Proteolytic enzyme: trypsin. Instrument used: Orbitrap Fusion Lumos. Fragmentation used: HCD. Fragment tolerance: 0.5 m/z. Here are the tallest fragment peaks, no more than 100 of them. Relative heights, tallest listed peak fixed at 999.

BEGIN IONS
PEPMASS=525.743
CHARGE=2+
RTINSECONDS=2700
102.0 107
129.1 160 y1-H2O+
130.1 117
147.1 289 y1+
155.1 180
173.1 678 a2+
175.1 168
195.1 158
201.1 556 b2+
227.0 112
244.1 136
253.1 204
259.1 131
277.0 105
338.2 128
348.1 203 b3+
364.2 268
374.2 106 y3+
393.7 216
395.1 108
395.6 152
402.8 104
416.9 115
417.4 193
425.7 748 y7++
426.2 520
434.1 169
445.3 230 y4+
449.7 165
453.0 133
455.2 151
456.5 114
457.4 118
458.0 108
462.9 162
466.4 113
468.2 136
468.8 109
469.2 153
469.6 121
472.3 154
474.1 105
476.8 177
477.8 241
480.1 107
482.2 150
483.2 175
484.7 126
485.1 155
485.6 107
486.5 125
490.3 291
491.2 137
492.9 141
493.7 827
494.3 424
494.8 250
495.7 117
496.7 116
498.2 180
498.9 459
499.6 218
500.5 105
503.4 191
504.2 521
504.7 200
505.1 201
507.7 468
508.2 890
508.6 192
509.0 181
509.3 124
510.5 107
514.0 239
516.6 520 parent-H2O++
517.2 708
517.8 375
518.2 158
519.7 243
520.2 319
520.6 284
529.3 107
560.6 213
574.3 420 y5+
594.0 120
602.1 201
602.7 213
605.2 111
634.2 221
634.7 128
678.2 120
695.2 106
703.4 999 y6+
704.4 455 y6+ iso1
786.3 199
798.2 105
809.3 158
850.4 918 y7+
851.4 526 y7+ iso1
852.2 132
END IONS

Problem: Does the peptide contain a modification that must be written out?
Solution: Yes. Modification(s): oxidation on M3.

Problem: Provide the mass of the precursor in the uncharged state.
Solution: 1049.471 Da = 2 × (m/z − 1.00728).

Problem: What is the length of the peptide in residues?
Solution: Its length is 9 residues.

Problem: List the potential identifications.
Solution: AEM(ox)EEANIK
Certainty: confident, 99%

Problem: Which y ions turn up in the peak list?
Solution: y1, y3, y4, y5, y6 and y7.

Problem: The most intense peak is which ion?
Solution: Peak at m/z 703.4, assigned y6+: the last 6 residues (EEANIK), charge 1+.

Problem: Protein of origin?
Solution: Dehydrogenase/reductase SDR family member 7B (Dhrs7b, Q99J47), residues 221 to 229.